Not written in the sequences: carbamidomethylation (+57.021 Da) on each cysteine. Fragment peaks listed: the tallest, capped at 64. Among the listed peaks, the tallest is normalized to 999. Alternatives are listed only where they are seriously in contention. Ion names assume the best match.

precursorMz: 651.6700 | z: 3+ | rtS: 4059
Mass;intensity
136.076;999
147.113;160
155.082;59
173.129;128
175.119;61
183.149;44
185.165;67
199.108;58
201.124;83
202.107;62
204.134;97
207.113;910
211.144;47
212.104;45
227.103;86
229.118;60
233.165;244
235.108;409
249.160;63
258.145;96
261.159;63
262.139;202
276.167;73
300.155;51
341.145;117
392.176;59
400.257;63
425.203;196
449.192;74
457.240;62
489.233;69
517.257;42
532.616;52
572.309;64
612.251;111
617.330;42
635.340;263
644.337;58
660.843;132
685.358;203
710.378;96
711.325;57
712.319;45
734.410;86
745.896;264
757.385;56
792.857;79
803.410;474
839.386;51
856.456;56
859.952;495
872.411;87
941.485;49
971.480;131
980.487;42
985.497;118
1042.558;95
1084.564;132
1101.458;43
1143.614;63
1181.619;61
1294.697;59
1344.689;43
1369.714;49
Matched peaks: 136.076 [immonium Y] | 147.113 [y1] | 183.149 [PL-CO internal] | 201.124 [LD-CO internal] | 207.113 [a2] | 211.144 [PL internal] | 229.118 [LD internal] | 235.108 [b2] | 258.145 [AVS internal] | 262.139 [y2] | 300.155 [LDA internal] | 425.203 [y3] | 489.233 [PLYD internal] | 617.330 [y10 2+] | 635.340 [y5] | 660.843 [y11 2+] | 710.378 [y12 2+] | 734.410 [y6] | 745.896 [y13 2+] | 803.410 [y14 2+] | 859.952 [y15 2+] | 941.485 [y16 2+]
Peptide call: AYLDAVSERVDVPLYDK
Confidence: firm, 99%
Error: -0.5 ppm; Matched intensity: 61%; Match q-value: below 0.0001; Organism: Ectocarpus siliculosus; Measured neutral mass: 1951.988 Da
Probable second peptide in the scan: IFPGGEIQFLHPKDGVFPETSNEGRVPVGK (5+), giving 204.134 [y2] | 261.159 [b2] | 400.257 [y4] | 1042.558 [y10] | 1143.614 [y11] | 1369.714 [y13]

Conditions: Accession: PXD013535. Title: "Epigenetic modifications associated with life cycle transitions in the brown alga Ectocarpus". Derived from Ectocarpus siliculosus. Sample conditions: strain: Ec32; material: histones from isolated nuclei; extract: acid-extracted histones, SDS-PAGE gel band, protease digest. For digestion, trypsin was used. Note that the data were acquired on Q Exactive HF-X with HCD fragmentation.